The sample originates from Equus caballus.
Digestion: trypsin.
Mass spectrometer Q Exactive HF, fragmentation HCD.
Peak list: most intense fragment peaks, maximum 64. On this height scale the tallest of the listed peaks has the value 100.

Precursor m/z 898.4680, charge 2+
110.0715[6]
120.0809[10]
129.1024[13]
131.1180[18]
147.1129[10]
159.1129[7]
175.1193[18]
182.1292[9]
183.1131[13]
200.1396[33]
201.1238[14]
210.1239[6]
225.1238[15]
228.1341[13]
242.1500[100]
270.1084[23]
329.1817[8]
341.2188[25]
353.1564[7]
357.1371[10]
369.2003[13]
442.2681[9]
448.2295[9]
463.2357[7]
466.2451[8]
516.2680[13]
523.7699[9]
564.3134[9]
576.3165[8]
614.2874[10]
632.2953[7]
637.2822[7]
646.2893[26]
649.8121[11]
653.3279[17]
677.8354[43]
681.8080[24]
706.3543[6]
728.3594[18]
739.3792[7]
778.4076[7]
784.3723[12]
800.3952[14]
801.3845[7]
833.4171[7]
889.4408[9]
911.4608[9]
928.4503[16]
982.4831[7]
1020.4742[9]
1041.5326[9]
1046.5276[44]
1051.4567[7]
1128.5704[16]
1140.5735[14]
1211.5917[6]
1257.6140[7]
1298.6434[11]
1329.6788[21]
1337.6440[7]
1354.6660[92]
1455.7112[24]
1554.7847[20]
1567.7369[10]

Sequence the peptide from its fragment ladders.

The 2+ precursor at m/z 898.4680 corresponds to a neutral mass of 1794.921 Da.

In the y series, reading runs from the C-terminus and begins at water plus a proton (19.018):
y1 175.1193: +156.1015 = R
y2 369.2003: +194.0810 = H(+57.02)
y3 516.2680: +147.0677 = F
y4 653.3279: +137.0599 = H
y5 800.3952: +147.0673 = F
y6 928.4503: +128.0551 = Q
y7 1041.5326: +113.0823 = L/I
y8 1128.5704: +87.0378 = S
y9 1257.6140: +129.0436 = E
y10 1354.6660: +97.0520 = P
y11 1455.7112: +101.0452 = T
y12 1554.7847: +99.0735 = V
The last y ion falls 241.14 short of MH+, which corresponds to a gap, perhaps L/I + Q

b ladder from the N-terminus, baseline proton = 1.007:
b2 242.1500: +241.1427 = a gap, perhaps L/I + Q
b3 341.2188: +99.0688 = V
b4 442.2681: +101.0493 = T

Putting the steps together: [241.1427]VTPESLQFHFH(cam)R. This is not a full sequence. Read L as L or I.

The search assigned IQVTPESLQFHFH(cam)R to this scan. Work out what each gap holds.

Gap 241.1427 -> IQ (241.143)
The peptide's calculated mass is 1794.917 Da.

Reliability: probable, 90%
Assignments: [(242.1500, "b2"), (1354.6660, "y10"), (677.8354, "y10^2+"), (200.1396, "int(QV-CO)"), (341.2188, "b3"), (1455.7112, "y11"), (1554.7847, "y12"), (175.1193, "y1"), (728.3594, "y11^2+"), (653.3279, "y4"), (1128.5704, "y8"), (928.4503, "y6"), (225.1238, "b2-NH3"), (201.1238, "int(VT)"), (800.3952, "y5"), (183.1131, "int(VT-H2O)"), (228.1341, "int(QV)"), (369.2003, "y2"), (516.2680, "y3"), (120.0809, "imm F"), (1041.5326, "y7"), (442.2681, "b4"), (329.1817, "int(QVT)"), (833.4171, "y13-NH3^2+"), (1337.6440, "y10-NH3"), (1257.6140, "y9"), (110.0715, "imm H")]